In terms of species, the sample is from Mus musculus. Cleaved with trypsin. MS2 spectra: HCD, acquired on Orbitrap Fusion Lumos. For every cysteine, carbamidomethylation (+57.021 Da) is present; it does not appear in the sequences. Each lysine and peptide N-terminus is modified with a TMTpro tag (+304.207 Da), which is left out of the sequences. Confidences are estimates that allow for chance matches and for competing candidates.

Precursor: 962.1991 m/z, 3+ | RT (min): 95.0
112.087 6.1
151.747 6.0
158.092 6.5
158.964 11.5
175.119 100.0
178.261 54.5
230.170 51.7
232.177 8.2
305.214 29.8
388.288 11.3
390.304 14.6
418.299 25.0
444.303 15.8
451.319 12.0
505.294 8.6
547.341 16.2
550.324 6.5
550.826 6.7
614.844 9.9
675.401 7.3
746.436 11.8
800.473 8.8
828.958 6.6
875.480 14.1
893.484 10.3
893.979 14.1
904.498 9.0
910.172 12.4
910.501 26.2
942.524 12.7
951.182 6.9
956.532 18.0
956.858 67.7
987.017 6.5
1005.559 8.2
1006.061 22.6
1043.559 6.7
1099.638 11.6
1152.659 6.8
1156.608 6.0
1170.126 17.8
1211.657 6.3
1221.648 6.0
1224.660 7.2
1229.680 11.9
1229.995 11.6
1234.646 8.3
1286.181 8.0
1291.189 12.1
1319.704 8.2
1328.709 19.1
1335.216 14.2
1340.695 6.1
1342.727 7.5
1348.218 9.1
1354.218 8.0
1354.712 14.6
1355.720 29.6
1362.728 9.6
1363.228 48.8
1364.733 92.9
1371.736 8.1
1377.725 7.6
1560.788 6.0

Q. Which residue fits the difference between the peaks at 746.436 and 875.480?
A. For a gap of 129.044, the match is glutamate (E), with residue mass 129.043.

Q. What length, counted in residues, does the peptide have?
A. Length: 18 residues.

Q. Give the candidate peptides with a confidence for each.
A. LEQAEKGYEEWLLNEIRR - 99%

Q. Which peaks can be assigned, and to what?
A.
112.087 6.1 [immonium R-NH3]
151.747 6.0 [?]
158.092 6.5 [y1-NH3]
158.964 11.5 [?]
175.119 100.0 [y1]
178.261 54.5 [?]
230.170 51.7 [?]
232.177 8.2 [?]
305.214 29.8 [cleaved tag]
388.288 11.3 [?]
390.304 14.6 [a1]
418.299 25.0 [b1]
444.303 15.8 [y3]
451.319 12.0 [?]
505.294 8.6 [?]
547.341 16.2 [b2]
550.324 6.5 [y8^2]
550.826 6.7 [y8^2 13C]
614.844 9.9 [y9^2]
675.401 7.3 [b3]
746.436 11.8 [b4]
800.473 8.8 [y6]
828.958 6.6 [b9^2]
875.480 14.1 [b5]
893.484 10.3 [b10^2]
893.979 14.1 [b10^2 13C]
904.498 9.0 [?]
910.172 12.4 [?]
910.501 26.2 [?]
942.524 12.7 [?]
951.182 6.9 [?]
956.532 18.0 [precursor-NH3^3]
956.858 67.7 [?]
987.017 6.5 [?]
1005.559 8.2 [y13^2]
1006.061 22.6 [?]
1043.559 6.7 [?]
1099.638 11.6 [y8]
1152.659 6.8 [?]
1156.608 6.0 [?]
1170.126 17.8 [?]
1211.657 6.3 [y9-NH3]
1221.648 6.0 [?]
1224.660 7.2 [?]
1229.680 11.9 [?]
1229.995 11.6 [?]
1234.646 8.3 [?]
1286.181 8.0 [?]
1291.189 12.1 [?]
1319.704 8.2 [?]
1328.709 19.1 [?]
1335.216 14.2 [?]
1340.695 6.1 [y10-NH3]
1342.727 7.5 [?]
1348.218 9.1 [?]
1354.218 8.0 [?]
1354.712 14.6 [?]
1355.720 29.6 [?]
1362.728 9.6 [?]
1363.228 48.8 [?]
1364.733 92.9 [?]
1371.736 8.1 [?]
1377.725 7.6 [?]
1560.788 6.0 [y12-NH3]

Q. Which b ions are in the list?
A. b1, b2, b3, b4, b5, b9 and b10.

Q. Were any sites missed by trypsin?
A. The peptide has 2, after K6 and R17.